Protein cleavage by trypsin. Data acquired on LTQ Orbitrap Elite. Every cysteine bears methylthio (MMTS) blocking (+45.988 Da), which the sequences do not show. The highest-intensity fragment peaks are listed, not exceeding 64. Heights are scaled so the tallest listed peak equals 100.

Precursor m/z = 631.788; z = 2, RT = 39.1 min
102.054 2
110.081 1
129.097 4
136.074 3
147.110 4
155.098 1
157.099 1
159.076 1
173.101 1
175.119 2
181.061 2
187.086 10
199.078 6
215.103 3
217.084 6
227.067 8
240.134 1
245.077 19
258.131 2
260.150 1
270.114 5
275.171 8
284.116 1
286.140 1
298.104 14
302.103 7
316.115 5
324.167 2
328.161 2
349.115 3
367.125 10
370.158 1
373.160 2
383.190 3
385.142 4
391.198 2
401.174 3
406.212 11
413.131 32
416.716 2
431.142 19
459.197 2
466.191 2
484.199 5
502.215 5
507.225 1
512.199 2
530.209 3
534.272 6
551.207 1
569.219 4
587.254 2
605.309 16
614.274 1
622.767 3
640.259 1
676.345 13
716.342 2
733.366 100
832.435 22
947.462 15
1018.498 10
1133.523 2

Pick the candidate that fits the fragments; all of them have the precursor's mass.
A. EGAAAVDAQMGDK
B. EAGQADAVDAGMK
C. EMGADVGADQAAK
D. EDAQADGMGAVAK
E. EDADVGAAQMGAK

Answer: E

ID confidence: 99%
Peak labels:
  733.366 y8
  413.131 b4-H2O
  832.435 y9
  431.142 b4
  245.077 b2
  605.309 y6
  947.462 y10
  298.104 b3-H2O
  676.345 y7
  406.212 y4
  1018.498 y11
  275.171 y3
  227.067 b2-H2O
  217.084 a2
  534.272 y5
  316.115 b3
  502.215 a5
  569.219 b6-H2O
  530.209 b5
  215.103 int DV
  512.199 b5-H2O
  416.716 y9++
  102.054 a1
  328.161 int GAAQ
  1133.523 y12
  716.342 y8-NH3
  286.140 int ADV
  640.259 b7-H2O
  157.099 int VG